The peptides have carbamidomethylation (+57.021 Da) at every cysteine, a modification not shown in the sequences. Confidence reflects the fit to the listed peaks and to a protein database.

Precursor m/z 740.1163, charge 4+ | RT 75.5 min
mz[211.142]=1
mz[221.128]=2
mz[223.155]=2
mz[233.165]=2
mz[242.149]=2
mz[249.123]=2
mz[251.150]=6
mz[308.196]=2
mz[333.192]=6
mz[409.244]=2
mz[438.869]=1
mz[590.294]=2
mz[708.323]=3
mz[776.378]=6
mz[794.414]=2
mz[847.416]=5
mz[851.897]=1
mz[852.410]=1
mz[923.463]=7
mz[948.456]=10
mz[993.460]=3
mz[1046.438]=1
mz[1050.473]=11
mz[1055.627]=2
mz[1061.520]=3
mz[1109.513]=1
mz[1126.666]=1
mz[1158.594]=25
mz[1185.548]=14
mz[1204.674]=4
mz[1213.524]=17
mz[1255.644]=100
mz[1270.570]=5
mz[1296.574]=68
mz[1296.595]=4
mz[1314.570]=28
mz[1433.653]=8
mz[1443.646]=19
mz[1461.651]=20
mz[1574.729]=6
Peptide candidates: {"HLLTHSSGCGYTFLQPPLTAWQEWK": "99%"}
Error: +1.0 ppm | Bonds covered: 14 of 24 | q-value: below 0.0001 | Organism: Sordaria macrospora | Order not shown by the fragments: H1-L2, L3-C9, P17-L18, Q22-E23, W24-K25
Annotated peaks: 211.14 -> internal PL, 221.13 -> internal TF-CO, 223.16 -> a2, 242.15 -> internal LQ, 249.12 -> internal TF, 251.15 -> b2, 308.20 -> internal PPL, 333.19 -> y2, 409.24 -> internal PPLT, 438.87 -> b12^3, 590.29 -> y4, 776.38 -> y5, 847.42 -> y6, 851.90 -> b15^2, 948.46 -> y7, 993.46 -> b9, 1050.47 -> b10, 1158.59 -> y9, 1185.55 -> a11, 1213.52 -> b11, 1255.64 -> y10, 1296.57 -> b12-H2O, 1314.57 -> b12, 1433.65 -> a13, 1443.65 -> b13-H2O, 1461.65 -> b13, 1574.73 -> b14

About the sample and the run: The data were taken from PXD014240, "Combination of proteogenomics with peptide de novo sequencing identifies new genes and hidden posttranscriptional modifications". In terms of species, the sample is from Sordaria macrospora. Sample conditions: strain: R19027 (wild type); genotype: wild type; genome: PRJNA391581; material: mycelium; time: 7 days; medium: BMM liquid medium; method: trypsin digestion, pH 8. Digestion protease: trypsin.